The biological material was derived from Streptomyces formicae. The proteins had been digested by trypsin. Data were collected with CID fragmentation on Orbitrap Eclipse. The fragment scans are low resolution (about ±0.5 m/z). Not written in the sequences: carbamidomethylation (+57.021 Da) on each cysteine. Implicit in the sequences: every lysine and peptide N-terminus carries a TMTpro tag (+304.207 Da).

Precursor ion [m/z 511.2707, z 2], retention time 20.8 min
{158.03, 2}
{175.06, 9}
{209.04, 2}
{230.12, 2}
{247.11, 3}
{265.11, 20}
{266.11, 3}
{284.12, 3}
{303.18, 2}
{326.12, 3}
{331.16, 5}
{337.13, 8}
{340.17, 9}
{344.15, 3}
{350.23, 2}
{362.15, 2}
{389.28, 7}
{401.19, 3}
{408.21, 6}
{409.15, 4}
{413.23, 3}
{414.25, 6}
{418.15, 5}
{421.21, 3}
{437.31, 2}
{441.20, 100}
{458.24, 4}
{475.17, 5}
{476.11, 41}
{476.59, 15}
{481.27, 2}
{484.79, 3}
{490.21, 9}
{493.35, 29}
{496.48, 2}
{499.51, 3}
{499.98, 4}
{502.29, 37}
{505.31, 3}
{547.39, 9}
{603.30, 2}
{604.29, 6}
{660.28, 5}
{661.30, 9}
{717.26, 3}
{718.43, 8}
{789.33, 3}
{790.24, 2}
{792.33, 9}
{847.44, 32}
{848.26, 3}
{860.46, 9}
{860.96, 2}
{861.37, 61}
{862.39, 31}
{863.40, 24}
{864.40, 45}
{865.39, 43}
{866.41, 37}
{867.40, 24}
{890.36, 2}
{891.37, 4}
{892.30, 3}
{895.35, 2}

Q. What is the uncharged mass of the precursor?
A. (m/z − 1.00728) × 2 = 1020.527 Da.

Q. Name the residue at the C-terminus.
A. Arginine, i.e. R.

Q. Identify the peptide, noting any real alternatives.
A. GGGAGGGER 99%

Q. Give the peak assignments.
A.
| m/z | ion |
|---|---|
| 476.11 | b3 |
| 502.29 | precursor-H2O²⁺ |
| 847.44 | b8 |
| 547.39 | b4 |
| 175.06 | y1 |
| 661.30 | b6 |
| 718.43 | b7 |
| 604.29 | b5 |
| 475.17 | y5 |
| 660.28 | y8 |
| 418.15 | y4 |
| 344.15 | y3-NH3 |
| 848.26 | b8 isotope |
| 603.30 | y7 |
| 362.15 | b1 |
| 158.03 | y1-NH3 |

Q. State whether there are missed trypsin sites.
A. No.

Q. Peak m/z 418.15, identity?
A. m/z 418.15 represents y4, namely the last 4 residues (GGER), charge 1+.

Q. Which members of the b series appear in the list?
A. b1, b3, b4, b5, b6, b7 and b8.

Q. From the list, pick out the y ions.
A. y1, y4, y5, y7 and y8.